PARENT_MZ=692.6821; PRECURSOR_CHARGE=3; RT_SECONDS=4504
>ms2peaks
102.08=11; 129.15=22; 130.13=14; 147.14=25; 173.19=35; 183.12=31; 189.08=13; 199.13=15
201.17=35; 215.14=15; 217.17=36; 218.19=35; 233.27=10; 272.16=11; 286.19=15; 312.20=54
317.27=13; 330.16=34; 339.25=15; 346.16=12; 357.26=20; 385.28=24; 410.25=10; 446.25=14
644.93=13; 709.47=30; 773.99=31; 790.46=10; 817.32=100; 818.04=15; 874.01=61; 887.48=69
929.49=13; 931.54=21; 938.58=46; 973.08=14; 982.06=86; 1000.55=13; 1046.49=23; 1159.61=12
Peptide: ISELSEEQ[+0.9840]IDTLRDEVAK
Probability correct: 0.98
Error: -1.2 ppm | Share of listed intensity explained: 68% | Bonds covered: 14 of 17 | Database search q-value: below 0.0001 | Order taken from the database: T11-D14
Interpreted peaks: 129.15 -> y1-H2O, 147.14 -> y1, 173.19 -> a2, 183.12 -> b2-H2O, 201.17 -> b2, 218.19 -> y2, 312.20 -> b3-H2O, 317.27 -> y3, 330.16 -> b3, 446.25 -> y4, 644.93 -> y11++, 709.47 -> y12++, 773.99 -> y13++, 817.32 -> y14++, 874.01 -> y15++, 931.54 -> y8, 938.58 -> y16++, 973.08 -> y17-H2O++, 982.06 -> y17++, 1046.49 -> y9, 1159.61 -> y10

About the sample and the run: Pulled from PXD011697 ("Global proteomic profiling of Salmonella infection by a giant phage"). The sample: organism: Salmonella enterica serovar Typhimurium; material: cells; medium: M9CA medium with glucose. Proteins were subjected to digestion with trypsin. Note that the instrument was Orbitrap Fusion Lumos. MS2 resolution: low (0.5 m/z tolerance).